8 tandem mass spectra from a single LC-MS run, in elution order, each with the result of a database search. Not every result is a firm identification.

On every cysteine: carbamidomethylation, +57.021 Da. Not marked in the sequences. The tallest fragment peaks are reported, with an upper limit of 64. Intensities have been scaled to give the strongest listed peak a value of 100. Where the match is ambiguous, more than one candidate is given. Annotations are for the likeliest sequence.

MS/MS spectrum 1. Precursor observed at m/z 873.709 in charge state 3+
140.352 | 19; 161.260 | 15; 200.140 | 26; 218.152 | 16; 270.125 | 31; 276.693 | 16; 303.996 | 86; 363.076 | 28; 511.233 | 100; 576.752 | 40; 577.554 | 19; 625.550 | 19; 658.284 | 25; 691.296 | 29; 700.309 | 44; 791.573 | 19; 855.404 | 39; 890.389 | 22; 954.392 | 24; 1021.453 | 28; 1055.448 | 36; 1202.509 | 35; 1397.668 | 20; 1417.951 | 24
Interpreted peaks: y2 = 218.152; y8 = 954.392; y9 = 1055.448; y10 = 1202.509; b8 = 1021.453; b8²⁺ = 511.233; b9²⁺ = 576.752; b10²⁺ = 658.284; b14²⁺ = 890.389; b11-NH3²⁺ = 700.309; a2 = 200.140
Proposed sequence: NLQHHNYNMYTFTDM(+15.99)DVEMAK picked at isotope +1 - weak; alternatively NLQHHNYNMYTFTDMDVEM(+15.99)AK picked at isotope +1 - very weak

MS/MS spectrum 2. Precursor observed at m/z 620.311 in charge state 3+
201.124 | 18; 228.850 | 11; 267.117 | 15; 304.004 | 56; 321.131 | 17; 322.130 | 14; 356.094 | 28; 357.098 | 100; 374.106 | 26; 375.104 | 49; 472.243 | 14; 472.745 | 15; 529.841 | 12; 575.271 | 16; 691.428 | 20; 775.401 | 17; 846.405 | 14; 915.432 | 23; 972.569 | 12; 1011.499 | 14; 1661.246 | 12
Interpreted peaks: y5 = 575.271; y7 = 775.401; y9²⁺ = 472.243; b8 = 915.432; y9²⁺+i = 472.745
Proposed sequence: LMHEFGLSPASIQGDQK picked at isotope +1 - weak

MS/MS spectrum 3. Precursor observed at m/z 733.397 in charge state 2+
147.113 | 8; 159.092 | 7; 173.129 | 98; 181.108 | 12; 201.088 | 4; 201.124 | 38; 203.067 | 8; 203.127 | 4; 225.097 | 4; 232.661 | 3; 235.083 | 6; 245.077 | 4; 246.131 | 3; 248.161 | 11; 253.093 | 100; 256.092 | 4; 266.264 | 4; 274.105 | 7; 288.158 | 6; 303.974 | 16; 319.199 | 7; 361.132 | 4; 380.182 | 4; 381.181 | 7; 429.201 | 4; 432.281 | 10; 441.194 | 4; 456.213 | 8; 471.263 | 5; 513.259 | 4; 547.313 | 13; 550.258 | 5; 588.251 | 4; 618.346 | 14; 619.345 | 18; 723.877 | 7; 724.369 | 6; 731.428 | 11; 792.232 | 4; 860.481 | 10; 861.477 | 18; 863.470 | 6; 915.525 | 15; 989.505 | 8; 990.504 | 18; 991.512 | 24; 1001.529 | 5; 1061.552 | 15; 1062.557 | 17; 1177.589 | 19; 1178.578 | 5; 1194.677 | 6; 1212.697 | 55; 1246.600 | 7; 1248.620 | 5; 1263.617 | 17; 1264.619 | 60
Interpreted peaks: y1 = 147.113; y4 = 547.313; y8 = 915.525; y11 = 1212.697; b2 = 253.093; b5 = 550.258; y11-H2O = 1194.677; b2-H2O = 235.083; a2 = 225.097; prec-H2O²⁺ = 723.877; prec-NH3²⁺ = 724.369; W immonium = 159.092
Proposed sequence: HDPSLPATVTWLK picked at isotope +1 - weak

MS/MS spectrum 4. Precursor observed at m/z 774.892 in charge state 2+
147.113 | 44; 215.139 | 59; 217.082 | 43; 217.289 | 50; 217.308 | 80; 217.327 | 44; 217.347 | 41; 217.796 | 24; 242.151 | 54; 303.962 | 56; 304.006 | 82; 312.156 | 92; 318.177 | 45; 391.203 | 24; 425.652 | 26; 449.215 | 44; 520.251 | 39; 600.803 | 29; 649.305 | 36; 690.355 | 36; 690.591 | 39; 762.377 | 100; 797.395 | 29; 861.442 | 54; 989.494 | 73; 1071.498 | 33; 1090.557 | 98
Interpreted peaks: y1 = 147.113; y3 = 318.177; y4 = 449.215; y5 = 520.251; y6 = 649.305; y7 = 762.377; y8 = 861.442; y9 = 989.494; y10 = 1090.557; b2 = 217.082; y11-H2O²⁺ = 600.803; b3-H2O = 312.156; int TL = 215.139; int LQ = 242.151
Proposed sequence: DTLQTQVLEAMGNK picked at isotope +1 - very strong

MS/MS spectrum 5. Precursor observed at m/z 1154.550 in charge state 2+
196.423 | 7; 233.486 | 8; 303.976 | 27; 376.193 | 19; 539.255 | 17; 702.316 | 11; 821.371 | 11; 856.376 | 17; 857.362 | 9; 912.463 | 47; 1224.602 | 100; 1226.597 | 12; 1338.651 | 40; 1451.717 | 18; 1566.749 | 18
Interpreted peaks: y3 = 376.193; y4 = 539.255; y5 = 702.316; y7 = 912.463; y10 = 1224.602; y11 = 1338.651; y12 = 1451.717; y13 = 1566.749; b7 = 856.376
Proposed sequence: YYTEALDLNPTNPIYYSNR picked at isotope +1 - strong

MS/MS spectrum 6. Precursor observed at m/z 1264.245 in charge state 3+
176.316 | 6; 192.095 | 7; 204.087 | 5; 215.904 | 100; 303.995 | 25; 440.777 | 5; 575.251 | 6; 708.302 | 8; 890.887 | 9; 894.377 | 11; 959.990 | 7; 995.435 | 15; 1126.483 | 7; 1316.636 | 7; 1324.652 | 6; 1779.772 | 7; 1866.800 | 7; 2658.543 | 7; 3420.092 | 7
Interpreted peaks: y6 = 708.302; y7 = 894.377; y8 = 995.435; y9 = 1126.483; y15 = 1779.772; y16 = 1866.800; b14 = 1324.652
Proposed sequence: NATPTPTSPTSPTAPTPATMSPGEEIQMTWTDDTEK picked at isotope +2 - weak

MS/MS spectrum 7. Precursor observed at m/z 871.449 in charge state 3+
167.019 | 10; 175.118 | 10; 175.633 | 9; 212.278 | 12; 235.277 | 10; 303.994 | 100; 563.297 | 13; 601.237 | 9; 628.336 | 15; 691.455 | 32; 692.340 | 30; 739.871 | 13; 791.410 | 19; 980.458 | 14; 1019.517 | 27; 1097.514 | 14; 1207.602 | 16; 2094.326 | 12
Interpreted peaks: y1 = 175.118; y4 = 563.297; y5 = 692.340; y6 = 791.410; y8 = 1019.517; b13²⁺ = 739.871
Proposed sequence: LQVEHPITECITGLDLVEQM(+15.99)IR picked at isotope +2 - strong

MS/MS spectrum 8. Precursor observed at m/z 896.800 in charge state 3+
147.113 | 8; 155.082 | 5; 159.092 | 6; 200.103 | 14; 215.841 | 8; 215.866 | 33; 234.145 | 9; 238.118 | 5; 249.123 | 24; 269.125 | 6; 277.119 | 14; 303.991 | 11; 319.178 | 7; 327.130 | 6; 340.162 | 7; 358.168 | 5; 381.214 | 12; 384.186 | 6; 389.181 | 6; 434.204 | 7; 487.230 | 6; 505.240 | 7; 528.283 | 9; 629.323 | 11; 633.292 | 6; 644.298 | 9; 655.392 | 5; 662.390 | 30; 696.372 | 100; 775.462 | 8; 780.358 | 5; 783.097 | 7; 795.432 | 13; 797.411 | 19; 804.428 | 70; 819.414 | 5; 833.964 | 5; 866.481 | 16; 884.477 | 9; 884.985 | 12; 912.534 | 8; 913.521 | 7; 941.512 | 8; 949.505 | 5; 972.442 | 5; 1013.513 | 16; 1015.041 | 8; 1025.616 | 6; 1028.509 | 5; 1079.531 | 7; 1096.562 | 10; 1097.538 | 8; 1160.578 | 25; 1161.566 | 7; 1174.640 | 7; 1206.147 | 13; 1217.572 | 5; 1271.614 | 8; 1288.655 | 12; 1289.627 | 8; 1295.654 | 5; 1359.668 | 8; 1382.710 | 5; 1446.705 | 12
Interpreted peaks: y1 = 147.113; y6 = 662.390; y7 = 775.462; y8 = 912.534; y9 = 1025.616; y12²⁺ = 655.392; y15²⁺ = 833.964; y16²⁺ = 884.477; y22²⁺ = 1206.147; y22³⁺ = 804.428; b2 = 277.119; b18²⁺ = 1013.513; b21-NH3²⁺ = 1160.578; a2 = 249.123; int PSAQ = 384.186; y16²⁺+i = 884.985
Proposed sequence: FEPSAQM(+15.99)ITVEEGQVLHIPITGFK picked at isotope +1 - strong

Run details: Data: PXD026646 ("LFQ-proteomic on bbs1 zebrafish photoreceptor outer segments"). This one is from Danio rerio. Sample conditions: material: photoreceptor outer segments (retina); genotype: bbs1 knockout; time: adult, 5 months; extract: sucrose gradient enriched outer segments. Digestion: trypsin. Instrument: Q Exactive HF, HCD.